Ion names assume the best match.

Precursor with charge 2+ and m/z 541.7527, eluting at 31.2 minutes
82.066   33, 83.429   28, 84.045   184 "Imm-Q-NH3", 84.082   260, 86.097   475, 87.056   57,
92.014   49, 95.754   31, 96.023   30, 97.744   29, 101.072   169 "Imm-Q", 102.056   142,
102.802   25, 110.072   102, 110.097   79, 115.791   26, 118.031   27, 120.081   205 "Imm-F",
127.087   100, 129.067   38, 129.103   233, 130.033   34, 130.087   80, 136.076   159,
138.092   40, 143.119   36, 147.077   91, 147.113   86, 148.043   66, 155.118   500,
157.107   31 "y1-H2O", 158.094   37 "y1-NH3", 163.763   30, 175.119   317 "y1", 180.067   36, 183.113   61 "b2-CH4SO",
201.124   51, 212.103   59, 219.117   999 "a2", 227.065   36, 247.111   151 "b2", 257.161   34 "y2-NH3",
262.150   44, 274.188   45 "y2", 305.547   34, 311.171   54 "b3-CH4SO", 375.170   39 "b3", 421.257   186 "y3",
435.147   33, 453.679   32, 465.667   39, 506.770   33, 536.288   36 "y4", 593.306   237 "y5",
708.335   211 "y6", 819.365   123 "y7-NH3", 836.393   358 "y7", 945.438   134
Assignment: M[Oxidation]VQDGDFVR
ID confidence: 99%
Lower-ranked matches: n/a
Modified residues: oxidation on M1
Elemental formula: C45H71N13O16S
Intensity explained: 50%
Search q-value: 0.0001
Measured neutral mass: 1081.491 Da
Residues whose order the peaks leave open: M1-V2

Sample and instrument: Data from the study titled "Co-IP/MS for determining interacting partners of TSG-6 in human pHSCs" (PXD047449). The sample comes from Homo sapiens. Sample details: material: primary hepatic stellate cells; treatment: vehicle (PBS); time: 1 h; extract: anti-His tag co-immunoprecipitation. The peptides come from proteins digested with trypsin. MS/MS on Orbitrap Fusion, fragmentation by HCD.